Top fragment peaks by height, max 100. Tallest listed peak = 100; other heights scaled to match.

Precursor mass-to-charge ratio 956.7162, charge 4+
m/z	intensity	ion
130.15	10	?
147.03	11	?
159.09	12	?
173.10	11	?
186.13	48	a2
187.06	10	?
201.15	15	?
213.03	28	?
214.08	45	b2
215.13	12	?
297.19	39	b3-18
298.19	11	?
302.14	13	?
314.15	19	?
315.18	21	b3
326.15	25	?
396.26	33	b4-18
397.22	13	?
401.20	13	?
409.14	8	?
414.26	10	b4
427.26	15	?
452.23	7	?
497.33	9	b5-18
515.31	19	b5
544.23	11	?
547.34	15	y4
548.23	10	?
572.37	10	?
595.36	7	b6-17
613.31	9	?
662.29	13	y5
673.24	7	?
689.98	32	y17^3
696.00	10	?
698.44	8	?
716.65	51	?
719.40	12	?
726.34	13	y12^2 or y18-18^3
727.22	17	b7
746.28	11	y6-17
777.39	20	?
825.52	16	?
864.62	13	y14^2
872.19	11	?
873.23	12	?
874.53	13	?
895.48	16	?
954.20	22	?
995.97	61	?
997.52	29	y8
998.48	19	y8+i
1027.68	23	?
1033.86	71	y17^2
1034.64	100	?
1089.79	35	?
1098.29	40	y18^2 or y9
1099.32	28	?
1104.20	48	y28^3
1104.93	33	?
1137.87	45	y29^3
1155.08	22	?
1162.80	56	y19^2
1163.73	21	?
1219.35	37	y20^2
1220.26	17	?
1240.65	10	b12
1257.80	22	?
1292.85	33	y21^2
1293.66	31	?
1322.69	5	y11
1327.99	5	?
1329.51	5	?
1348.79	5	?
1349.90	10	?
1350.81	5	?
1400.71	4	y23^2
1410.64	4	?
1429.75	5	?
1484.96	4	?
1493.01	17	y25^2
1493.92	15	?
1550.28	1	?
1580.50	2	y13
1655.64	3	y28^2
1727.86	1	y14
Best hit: NVTVTPDLPSCIFLEQPELFEESHTPHTDLQMR 99%
Elemental formula: C168H259N43O55S2; Precursor mass error: +3.2 ppm; Share of listed intensity explained: 45%; Backbone bonds with an ion: 17 of 32; Source protein: Centrosome-associated protein ALMS1 (Alms1, Q8K4E0); Observed mass: 3822.836 Da

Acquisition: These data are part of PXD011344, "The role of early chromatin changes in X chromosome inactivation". Sample: Mus musculus. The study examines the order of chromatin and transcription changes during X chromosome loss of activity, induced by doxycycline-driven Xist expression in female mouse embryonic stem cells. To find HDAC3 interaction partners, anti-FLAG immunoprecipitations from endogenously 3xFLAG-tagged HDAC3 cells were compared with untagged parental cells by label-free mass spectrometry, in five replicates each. Recorded for this sample: strain: TX1072 female embryonic stem cell line or derived clone; material: embryonic stem cell nuclear extract; extract: anti-FLAG immunoprecipitation, on-bead digest. The sample was digested using trypsin. Setup: Orbitrap Fusion, HCD. Fragment tolerance: 0.5 m/z.